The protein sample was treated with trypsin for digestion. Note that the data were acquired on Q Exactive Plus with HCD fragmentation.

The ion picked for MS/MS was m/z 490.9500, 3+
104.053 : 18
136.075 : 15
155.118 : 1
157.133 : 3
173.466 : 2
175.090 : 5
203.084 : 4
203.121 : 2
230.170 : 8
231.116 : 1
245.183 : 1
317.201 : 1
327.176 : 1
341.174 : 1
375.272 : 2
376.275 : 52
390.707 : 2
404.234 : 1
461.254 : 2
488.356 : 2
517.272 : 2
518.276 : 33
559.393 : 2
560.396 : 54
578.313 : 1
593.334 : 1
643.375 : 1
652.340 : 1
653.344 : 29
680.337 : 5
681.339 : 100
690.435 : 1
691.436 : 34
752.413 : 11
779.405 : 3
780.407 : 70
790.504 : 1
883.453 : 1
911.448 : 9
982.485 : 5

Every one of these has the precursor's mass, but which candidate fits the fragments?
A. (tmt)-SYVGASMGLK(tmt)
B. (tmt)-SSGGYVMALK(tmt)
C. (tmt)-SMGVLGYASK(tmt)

B ((tmt)-SSGGYVMALK(tmt)). The number of matched b and y ions is 4 for A, 13 for B and 2 for C.

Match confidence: 99%
Explained peaks: 104.053 [Imm-M]; 136.075 [Imm-Y]; 175.090 [internal-MA-CO]; 203.084 [internal-MA]; 203.121 [internal-VM-CO]; 230.170 [whole tag]; 231.116 [internal-VM]; 245.183 [y2^2+]; 317.201 [b1]; 376.275 [y1]; 404.234 [b2]; 461.254 [b3]; 518.276 [b4]; 560.396 [y3]; 653.344 [a5]; 681.339 [b5]; 691.436 [y4]; 752.413 [a6]; 780.407 [b6]; 790.504 [y5]; 883.453 [a7]; 911.448 [b7]; 982.485 [b8]